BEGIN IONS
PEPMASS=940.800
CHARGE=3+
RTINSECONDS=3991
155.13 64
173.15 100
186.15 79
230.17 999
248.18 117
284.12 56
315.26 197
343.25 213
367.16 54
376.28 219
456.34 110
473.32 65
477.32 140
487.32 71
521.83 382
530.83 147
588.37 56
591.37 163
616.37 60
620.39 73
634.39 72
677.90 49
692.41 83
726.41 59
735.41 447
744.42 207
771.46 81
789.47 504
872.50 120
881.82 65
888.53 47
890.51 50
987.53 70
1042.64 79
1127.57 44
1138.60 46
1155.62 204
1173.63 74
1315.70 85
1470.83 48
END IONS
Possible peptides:
1) [TMT6plex]-ILC[Carbamidomethyl]K[TMT6plex]S[Phospho]PQSDPADT[Phospho]PTNTK[TMT6plex]: strong, 95%
Modifications: a TMT 6/10/11-plex tag on the N-terminus, carbamidomethylation on C3, a TMT 6/10/11-plex tag on K4, phosphorylation on S5, phosphorylation on T13 and a TMT 6/10/11-plex tag on K18 | Formula: C106[13C]12H199N26[15N]3O43P2S | Monoisotopic mass: 2819.3786 Da | Backbone bonds with an ion: 9 of 17 | Source protein: Proliferation marker protein Ki-67 (MKI67, P46013) | Location: 1857-1874 | Species: Homo sapiens | Neutral mass: 2819.378 Da | Order not shown by the fragments: S5-T13
Matched peaks:
y1	376.28
y2	477.32
y3	591.37
y4	692.41
y5	789.47
b1	343.25
b2	456.34
b3	616.37
b4++	487.32
y5-H2O	771.46
y6-H3PO4	872.50
y7-H3PO4	987.53
y9-H3PO4	1155.62
b5-H3PO4	1042.64
b5-H3PO4++	521.83
b7-H3PO4++	634.39
b8-H3PO4++	677.90
b9-H3PO4++	735.41
a1	315.26
a3	588.37
DPA internal	284.12
whole tag	230.17

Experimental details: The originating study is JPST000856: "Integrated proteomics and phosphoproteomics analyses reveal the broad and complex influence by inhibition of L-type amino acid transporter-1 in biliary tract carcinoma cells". The sample comes from Homo sapiens. Sample details: strain: HuCCT1; material: biliary tract cancer cells; extract: IMAC phosphopeptide enrichment. Proteolysis was carried out with trypsin. Measured on Q Exactive.